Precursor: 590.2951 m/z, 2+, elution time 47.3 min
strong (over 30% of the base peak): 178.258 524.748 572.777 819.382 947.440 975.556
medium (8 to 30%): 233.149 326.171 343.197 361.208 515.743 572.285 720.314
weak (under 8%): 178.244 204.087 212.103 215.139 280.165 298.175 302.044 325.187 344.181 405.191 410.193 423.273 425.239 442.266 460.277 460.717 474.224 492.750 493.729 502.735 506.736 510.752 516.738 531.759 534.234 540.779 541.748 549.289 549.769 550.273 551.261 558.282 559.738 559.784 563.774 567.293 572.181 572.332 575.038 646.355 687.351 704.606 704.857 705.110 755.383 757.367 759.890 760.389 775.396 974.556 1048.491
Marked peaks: 233.15 = y2 +TI, 361.21 = y3 +Q, 460.28 = y4 +V, 646.36 = y5 +W, 775.40 = y6 +E, 405.19 = b3 +RTM[+15.9949], 534.23 = b4 +E, 720.31 = b5 +W, 819.38 = b6 +V, 410.19 = b6^2+, 947.44 = b7 +Q, 474.22 = b7^2+, 1048.49 = b8 +T, 524.75 = b8^2+, 215.14 = y2-H2O, 343.20 = y3-H2O, 344.18 = y3-NH3, 442.27 = y4-H2O, 755.38 = b6-CH4SO, 515.74 = b8-H2O^2+
Putative peptide: RTM[+15.9949]EWVQTI
Chance of being right: 99%
Modifications: oxidation on M3 | Calculated monoisotopic mass: 1178.5754 Da | Precursor error: +0.2 ppm | Matched intensity: 55% | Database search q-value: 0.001 | Protein: Serine/threonine-protein kinase MRCK beta (CDC42BPB, Q9Y5S2) | Measured neutral mass: 1178.576 Da | Stretches of unproven order: R1-M3

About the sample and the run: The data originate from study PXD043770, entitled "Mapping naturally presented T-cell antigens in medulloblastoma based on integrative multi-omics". The sample was obtained from Homo sapiens. Sample details: material: brain tumor tissue; clinical group: medulloblastoma; extract: HLA class I immunoprecipitation (W6/32). The analysis was done without digesting the sample with a protease. Fragmentation: CID; instrument: Orbitrap Fusion Lumos.